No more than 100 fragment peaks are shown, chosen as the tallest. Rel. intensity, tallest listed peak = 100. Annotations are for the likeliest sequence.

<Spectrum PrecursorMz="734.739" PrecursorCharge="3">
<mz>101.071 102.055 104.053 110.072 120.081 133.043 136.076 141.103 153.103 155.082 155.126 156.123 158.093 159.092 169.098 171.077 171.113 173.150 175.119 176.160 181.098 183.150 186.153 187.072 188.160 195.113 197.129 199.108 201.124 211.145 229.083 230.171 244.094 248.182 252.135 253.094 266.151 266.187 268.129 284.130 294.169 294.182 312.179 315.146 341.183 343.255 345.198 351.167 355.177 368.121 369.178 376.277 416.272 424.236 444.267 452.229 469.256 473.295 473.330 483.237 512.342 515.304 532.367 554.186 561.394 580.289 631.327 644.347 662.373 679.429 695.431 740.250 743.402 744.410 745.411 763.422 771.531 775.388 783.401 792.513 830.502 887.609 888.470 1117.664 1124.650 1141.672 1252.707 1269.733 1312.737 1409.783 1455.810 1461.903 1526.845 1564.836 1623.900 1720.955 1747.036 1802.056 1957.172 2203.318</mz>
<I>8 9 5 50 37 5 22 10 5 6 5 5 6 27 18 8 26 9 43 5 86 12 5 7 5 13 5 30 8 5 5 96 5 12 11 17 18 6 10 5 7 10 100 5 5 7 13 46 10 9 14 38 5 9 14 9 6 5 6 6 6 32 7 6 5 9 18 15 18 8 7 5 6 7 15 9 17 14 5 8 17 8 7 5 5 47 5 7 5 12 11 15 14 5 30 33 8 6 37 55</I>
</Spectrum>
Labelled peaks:
- 175.119: y1
- 312.179: y2
- 1141.672: y7
- 1269.733: y8
- 1455.810: y9
- 1526.845: y10
- 1623.900: y11
- 1720.955: y12
- 171.077: b2
- 268.129: b3
- 369.178: b4
- 158.093: y1-NH3
- 294.169: y2-H2O
- 1124.650: y7-NH3
- 1252.707: y8-NH3
- 351.167: b4-H2O
- 341.183: a4
- 266.151: internal PPA
- 355.177: internal PAW
- 452.229: internal PPAW
- 483.237: internal PAWQ
- 580.289: internal PPAWQ
- 830.502: internal PFLK[+229.1629]D
- 101.071: immonium Q
- 110.072: immonium H
- 120.081: immonium F
- 159.092: immonium W
- 230.171: whole tag
Sequence: [+42.0106]-GAPTLPPAWQPFLK[+229.1629]DHR [near certain, 99%]
Modifications: acetylation on the N-terminus and a TMT 6/10/11-plex tag on K14 | Calculated mass: 2201.1948 Da | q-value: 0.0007 | Protein: Baculoviral IAP repeat-containing protein 5 (BIRC5, O15392) | Location: 2-18 | Protein's organism: Homo sapiens

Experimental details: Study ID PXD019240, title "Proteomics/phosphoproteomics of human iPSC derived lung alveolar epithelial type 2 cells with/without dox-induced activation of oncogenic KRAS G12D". Sample: Homo sapiens. Sample conditions: strain: iPSC line with NKX2-1 GFP and SFTPC tdTomato reporters; material: iPSC-derived alveolar epithelial type 2 cells; genotype: doxycycline-inducible KRAS G12D in AAVS1; extract: whole proteome; tmt mix: doxycycline vs vehicle. Enzyme: trypsin. MS used: Q Exactive HF-X. Where isotope peaks gave a fragment's charge, it was converted to its singly charged m/z.